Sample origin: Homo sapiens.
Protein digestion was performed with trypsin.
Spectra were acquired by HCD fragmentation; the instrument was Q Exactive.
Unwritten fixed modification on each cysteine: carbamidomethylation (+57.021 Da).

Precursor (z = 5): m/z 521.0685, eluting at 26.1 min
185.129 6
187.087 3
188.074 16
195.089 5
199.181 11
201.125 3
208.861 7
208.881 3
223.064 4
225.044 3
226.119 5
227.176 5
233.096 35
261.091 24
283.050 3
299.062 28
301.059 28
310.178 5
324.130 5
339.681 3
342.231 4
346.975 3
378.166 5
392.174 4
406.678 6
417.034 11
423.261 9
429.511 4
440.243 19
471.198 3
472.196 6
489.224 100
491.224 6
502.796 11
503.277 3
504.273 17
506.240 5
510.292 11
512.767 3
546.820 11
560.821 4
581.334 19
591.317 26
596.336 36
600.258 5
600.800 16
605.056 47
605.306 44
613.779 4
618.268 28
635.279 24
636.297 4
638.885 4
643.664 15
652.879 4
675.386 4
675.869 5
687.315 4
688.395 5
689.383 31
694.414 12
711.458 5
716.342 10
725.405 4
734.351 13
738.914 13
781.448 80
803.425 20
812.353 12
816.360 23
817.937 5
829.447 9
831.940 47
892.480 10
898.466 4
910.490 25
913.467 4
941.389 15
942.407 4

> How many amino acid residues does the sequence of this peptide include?
The peptide has 23 residues.

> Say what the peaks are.
y3 392.174, y4 489.224, y5 618.268, y6^2+ 378.166, y7 812.353, y7^2+ 406.678, y8 941.389, y8^2+ 471.198, y10^2+ 613.779, b2 185.129, b11^2+ 596.336, b12^2+ 652.879, b13^2+ 688.395, b14^2+ 781.448, y3-NH3^2+ 188.074, y4-NH3 472.196, y5-H2O 600.258, int(EGH) 324.130

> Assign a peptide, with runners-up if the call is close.
AIPPRSIRGDQIAWVEGHEPGCR (99%)

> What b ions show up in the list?
b2, b11, b12, b13 and b14.